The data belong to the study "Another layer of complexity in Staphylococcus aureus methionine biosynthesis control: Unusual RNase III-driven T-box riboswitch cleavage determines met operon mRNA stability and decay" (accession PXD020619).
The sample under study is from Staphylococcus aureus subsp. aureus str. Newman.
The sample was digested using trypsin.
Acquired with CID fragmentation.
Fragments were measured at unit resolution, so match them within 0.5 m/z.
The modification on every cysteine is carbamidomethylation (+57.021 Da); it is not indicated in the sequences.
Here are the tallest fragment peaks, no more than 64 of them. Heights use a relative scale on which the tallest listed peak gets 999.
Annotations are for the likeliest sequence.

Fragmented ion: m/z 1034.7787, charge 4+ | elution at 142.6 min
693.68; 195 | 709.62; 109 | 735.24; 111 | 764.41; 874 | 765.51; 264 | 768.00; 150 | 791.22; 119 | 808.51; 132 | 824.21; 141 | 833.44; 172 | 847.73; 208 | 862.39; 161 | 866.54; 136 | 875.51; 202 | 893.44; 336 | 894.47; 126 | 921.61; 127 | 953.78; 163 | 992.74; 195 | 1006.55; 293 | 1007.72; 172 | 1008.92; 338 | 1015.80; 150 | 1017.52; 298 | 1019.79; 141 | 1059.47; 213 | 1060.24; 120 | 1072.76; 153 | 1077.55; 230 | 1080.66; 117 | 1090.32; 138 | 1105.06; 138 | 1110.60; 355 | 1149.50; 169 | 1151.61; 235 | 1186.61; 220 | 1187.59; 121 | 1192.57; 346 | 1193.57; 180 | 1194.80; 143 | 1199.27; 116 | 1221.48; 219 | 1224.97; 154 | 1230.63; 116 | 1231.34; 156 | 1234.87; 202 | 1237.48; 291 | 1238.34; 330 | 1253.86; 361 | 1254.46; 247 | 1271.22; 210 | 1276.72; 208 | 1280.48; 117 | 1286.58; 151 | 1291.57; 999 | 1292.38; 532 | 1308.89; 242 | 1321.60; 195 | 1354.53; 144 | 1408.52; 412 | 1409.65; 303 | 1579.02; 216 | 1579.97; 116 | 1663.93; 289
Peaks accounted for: y6 764.41, y6 isotope 765.51, b7 808.51, y7 893.44, y7 isotope 894.47, b8 921.61, y8 1006.55, y8 isotope 1007.72, y9 1077.55, y31+++ 1110.60, b22++ or y33+++ 1186.61, y10 1192.57, y10 isotope 1193.57, b23++ or b35+++ 1230.63, y23++ 1237.48, y35+++ 1253.86, y36+++ 1291.57, y11 1321.60, b15 1663.93
Suggested sequence: [Delta:H(2)C(2)]-THLSDLDIANQSTLQPIKDIAASVGISEDALEPYGHYK, fair